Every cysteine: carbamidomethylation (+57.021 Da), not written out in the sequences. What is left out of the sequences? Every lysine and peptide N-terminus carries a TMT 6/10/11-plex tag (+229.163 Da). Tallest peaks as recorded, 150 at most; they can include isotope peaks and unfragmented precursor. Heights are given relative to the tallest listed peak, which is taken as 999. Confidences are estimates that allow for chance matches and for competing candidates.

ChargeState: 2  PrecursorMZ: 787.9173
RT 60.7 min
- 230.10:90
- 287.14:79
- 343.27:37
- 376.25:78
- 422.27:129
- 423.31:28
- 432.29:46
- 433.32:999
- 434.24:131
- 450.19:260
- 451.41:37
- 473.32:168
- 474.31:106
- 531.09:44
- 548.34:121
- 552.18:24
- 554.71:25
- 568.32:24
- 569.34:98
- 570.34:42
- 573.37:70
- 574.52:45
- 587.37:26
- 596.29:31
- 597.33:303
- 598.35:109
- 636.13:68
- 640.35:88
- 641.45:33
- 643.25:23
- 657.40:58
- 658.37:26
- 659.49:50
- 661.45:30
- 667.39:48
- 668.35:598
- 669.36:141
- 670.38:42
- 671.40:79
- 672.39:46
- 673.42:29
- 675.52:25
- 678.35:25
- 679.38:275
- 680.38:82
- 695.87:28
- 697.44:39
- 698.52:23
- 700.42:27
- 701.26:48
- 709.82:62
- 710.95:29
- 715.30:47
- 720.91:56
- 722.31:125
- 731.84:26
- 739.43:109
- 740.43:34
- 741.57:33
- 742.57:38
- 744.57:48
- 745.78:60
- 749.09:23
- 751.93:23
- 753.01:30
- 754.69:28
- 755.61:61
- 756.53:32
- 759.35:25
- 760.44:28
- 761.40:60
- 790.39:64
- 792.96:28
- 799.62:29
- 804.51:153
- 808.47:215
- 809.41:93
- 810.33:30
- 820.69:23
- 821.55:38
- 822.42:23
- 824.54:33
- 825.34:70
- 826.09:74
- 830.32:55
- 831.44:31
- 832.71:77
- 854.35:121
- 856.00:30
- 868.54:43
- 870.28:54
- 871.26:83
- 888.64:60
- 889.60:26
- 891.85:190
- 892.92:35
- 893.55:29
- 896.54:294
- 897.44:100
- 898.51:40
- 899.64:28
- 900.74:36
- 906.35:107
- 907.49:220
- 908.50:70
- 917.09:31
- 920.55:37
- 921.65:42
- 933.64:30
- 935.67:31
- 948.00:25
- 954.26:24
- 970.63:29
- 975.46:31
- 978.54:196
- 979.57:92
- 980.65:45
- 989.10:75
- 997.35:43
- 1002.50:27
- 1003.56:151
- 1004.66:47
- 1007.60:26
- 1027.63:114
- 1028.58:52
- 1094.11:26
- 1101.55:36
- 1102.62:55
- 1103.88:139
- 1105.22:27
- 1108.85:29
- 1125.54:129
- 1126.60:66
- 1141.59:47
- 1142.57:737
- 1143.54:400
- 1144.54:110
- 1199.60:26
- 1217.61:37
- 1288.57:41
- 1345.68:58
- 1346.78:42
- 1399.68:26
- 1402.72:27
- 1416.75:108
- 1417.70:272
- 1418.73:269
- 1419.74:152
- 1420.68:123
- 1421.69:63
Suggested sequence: GYFAVEMDGK (prob. 99%)
PTMs: only the fixed ones; Chemical formula: C66[13C]8H113N13[15N]2O20S; Mass error: -1.0 ppm; Intensity explained: 51%; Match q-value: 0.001; Protein's organism: Pelagomonas calceolata; Precursor neutral mass: 1573.820 Da; Stretches of unproven order: none
Peaks accounted for:
- 376.25: y1
- 433.32: y2
- 548.34: y3
- 679.38: y4
- 808.47: y5
- 907.49: y6
- 978.54: y7
- 1125.54: y8
- 1288.57: y9
- 287.14: b1
- 450.19: b2
- 597.33: b3
- 668.35: b4
- 896.54: b6
- 1027.63: b7
- 1142.57: b8
- 1199.60: b9
- 790.39: y5-H2O
- 432.29: b2-H2O
- 422.27: a2
- 569.34: a3
- 640.35: a4
- 739.43: a5
- 434.24: y2 13C
- 598.35: b3 13C
- 669.36: b4 13C
- 680.38: y4 13C
- 809.41: y5 13C
- 897.44: b6 13C
- 908.50: y6 13C
- 979.57: y7 13C
- 1028.58: b7 13C
- 1126.60: y8 13C
- 1143.54: b8 13C

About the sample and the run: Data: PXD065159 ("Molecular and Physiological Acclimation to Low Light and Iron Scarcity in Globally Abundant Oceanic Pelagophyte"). The analysed material came from Pelagomonas calceolata. Sample conditions: strain: CCMP1756; material: cells; medium: Aquil synthetic seawater; mixed conditions: iron replete, deplete and resupply at high and low light, day and night, plus pooled reference; fraction: 10. Proteins were digested with trypsin. Note that the data were acquired on LTQ Orbitrap Velos with CID fragmentation. Fragment tolerance: 0.5 m/z.